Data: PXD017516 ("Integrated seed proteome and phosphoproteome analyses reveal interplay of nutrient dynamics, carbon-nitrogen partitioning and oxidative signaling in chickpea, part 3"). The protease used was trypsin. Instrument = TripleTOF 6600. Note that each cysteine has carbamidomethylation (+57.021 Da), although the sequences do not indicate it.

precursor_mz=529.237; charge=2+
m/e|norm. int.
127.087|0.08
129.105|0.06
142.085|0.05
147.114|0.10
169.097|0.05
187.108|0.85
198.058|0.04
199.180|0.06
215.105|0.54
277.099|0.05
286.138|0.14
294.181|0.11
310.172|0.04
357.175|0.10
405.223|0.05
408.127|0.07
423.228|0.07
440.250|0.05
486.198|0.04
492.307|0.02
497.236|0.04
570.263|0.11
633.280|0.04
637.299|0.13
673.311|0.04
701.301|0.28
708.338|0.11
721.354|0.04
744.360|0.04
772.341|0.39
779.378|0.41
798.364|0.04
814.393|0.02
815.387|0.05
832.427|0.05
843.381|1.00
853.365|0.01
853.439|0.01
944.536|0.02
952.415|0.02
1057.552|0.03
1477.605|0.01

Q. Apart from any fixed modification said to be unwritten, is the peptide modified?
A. Yes, it bears oxidation on M6.

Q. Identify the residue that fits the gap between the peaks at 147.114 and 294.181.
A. The residue mass of phenylalanine (F) is 147.068, which matches the gap of 147.067.

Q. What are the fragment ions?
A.
147.114  y1
294.181  y2
423.228  y3
570.263  y4
701.301  y5
772.341  y6
843.381  y7
215.105  b2
286.138  b3
357.175  b4
129.105  y1-H2O
405.223  y3-H2O
779.378  y7-CH4SO
187.108  a2
408.127  int(MM[Oxidation]E)

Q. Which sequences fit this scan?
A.
1) DVAAMM[Oxidation]EFK (0.98)

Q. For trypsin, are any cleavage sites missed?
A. No missed sites.

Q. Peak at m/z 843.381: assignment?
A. m/z 843.381 is y7: the last 7 residues (AAMMEFK), charge 1+.

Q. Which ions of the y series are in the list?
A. y1, y2, y3, y4, y5, y6 and y7.